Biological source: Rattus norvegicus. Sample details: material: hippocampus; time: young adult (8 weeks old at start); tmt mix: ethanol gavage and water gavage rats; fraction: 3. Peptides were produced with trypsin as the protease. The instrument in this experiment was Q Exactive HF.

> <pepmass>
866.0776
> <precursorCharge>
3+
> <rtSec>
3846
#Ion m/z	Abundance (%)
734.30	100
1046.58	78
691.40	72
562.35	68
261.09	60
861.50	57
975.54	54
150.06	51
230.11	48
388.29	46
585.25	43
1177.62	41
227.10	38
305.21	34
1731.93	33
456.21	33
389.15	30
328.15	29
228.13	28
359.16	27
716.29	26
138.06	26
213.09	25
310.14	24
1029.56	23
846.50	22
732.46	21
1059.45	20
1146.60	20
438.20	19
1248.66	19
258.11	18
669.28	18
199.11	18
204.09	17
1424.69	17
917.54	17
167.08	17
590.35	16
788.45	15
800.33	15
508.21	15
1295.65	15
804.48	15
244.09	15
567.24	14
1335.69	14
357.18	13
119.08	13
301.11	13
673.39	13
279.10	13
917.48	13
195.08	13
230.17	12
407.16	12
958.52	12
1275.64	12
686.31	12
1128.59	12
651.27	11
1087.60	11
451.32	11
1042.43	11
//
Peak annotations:
- 150.06: y1+
- 279.10: y2+
- 407.16: y3+
- 508.21: y4+
- 734.30: y6+
- 1295.65: y8+
- 1424.69: y9+
- 228.13: b2+
- 357.18: b3+
- 686.31: b7+
- 1059.45: b11+
- 261.09: y2-H2O+
- 389.15: y3-H2O+
- 716.29: y6-H2O+
- 669.28: b7-NH3+
- 800.33: b8-NH3+
- 1042.43: b11-NH3+
- 301.11: int. NEG
- 310.14: int. PET-H2O
- 328.15: int. PET
- 359.16: int. ETQ
- 456.21: int. PETQ
- 585.25: int. PETQE
- 673.39: int. EK(tmtpro)E-H2O
- 691.40: int. EK(tmtpro)E
- 732.46: int. GIEK(tmtpro)
- 788.45: int. EK(tmtpro)EP
- 804.48: int. IEK(tmtpro)E
- 305.21: cleaved tag
Possible peptides:
1. LNEGNSAMANGIEK(tmtpro)EPETQEM (almost certain, 99%)
Calculated monoisotopic mass: 2595.2117 Da
Error: -0.3 ppm
Share of listed intensity explained: 47%
Cleavages seen: 11 of 20
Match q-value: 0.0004
Residues the ladder does not order: L1-N2, G4-A7, M8-G11, K14-E15, P16-E17